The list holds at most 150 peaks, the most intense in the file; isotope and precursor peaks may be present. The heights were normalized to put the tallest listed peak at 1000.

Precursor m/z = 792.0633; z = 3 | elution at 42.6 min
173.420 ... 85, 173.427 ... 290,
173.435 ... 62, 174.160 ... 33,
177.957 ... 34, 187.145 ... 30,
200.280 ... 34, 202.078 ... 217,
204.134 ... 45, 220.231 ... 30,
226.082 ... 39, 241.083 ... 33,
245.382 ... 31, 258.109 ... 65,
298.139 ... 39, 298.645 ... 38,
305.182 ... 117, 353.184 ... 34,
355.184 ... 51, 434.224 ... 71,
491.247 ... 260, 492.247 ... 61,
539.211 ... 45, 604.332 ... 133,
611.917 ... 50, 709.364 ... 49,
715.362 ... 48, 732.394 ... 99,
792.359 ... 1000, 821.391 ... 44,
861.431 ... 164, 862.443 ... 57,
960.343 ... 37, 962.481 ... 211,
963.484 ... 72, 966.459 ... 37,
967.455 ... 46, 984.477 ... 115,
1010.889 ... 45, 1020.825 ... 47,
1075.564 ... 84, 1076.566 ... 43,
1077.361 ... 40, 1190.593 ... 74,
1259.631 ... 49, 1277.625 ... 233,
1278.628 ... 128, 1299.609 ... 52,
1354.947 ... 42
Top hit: ENKNLQQEISDLTEQIGETGK
Match probability: 99%
Formula: C98H164N28O40
Calculated monoisotopic mass: 2373.1660 Da
Mass error: +0.9 ppm
Backbone bonds with an ion: 12 of 20
Measured neutral mass: 2373.168 Da
Order not shown by the fragments: E1-E8, G20-K21
Identified fragments:
- y2, 204.134
- b2-H2O, 226.082
- int. QE, 258.109
- y3, 305.182
- b6-H2O++, 355.184
- y4, 434.224
- y5, 491.247
- y5 M+1, 492.247
- y6, 604.332
- b6-H2O, 709.364
- y7-NH3, 715.362
- y7, 732.394
- y8, 861.431
- y8 M+1, 862.443
- y9, 962.481
- y9 M+1, 963.484
- b8-H2O, 966.459
- b8-NH3, 967.455
- b8, 984.477
- y10, 1075.564
- y10 M+1, 1076.566
- y11, 1190.593
- y12, 1277.625
- y12 M+1, 1278.628
- b11, 1299.609

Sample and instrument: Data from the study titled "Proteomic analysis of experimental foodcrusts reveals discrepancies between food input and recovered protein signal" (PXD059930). The peptides come from proteins digested with trypsin. Run on Orbitrap Fusion, fragmented with HCD.